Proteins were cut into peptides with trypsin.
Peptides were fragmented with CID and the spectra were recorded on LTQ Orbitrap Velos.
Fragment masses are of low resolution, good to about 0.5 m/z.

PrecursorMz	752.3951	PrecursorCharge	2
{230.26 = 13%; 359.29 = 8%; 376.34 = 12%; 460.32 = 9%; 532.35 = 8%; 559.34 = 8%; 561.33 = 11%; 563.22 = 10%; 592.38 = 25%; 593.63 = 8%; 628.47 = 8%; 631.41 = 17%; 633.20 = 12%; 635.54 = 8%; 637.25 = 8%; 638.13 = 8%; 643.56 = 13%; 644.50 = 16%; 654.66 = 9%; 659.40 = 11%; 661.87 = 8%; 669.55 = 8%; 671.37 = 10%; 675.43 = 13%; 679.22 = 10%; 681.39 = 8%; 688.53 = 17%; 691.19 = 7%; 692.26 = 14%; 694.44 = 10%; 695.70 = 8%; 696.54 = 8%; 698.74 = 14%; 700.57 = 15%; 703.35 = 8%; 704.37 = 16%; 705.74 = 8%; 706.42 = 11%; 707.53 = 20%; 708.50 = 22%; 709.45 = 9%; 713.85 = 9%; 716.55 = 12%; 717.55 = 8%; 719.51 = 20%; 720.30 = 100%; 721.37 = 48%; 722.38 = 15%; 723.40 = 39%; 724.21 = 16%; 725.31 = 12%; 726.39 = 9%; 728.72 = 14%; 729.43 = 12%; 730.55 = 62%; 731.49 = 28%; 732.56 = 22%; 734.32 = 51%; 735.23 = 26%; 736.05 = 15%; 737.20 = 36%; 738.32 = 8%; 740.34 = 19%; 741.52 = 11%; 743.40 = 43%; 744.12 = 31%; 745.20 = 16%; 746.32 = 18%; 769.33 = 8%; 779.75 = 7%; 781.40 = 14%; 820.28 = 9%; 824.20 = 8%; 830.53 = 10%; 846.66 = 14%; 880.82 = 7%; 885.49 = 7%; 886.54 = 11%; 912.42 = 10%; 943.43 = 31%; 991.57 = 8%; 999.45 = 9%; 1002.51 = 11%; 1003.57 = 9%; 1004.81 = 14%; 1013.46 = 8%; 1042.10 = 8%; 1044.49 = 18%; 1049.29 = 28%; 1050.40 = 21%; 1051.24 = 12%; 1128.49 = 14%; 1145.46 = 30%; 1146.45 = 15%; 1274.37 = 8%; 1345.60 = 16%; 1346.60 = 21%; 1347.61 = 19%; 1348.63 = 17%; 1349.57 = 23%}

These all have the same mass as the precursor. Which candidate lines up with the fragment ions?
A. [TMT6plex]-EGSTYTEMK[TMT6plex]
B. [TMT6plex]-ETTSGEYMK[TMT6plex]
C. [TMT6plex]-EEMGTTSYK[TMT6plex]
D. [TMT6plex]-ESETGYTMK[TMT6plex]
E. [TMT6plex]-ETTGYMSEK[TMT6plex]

(E)
b and y ions matched in the spectrum: 5 for A, 9 for B, 5 for C, 4 for D and 14 for E.

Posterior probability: 99%
Matched peaks: 359.29 b1 or y1-NH3, 376.34 y1, 460.32 b2, 561.33 b3, 592.38 y3, 723.40 y4, 724.21 y4 isotope, 743.40 p-H2O++, 781.40 b5, 886.54 y5, 912.42 b6, 943.43 y6, 999.45 b7, 1044.49 y7, 1128.49 b8, 1145.46 y8, 1146.45 y8 isotope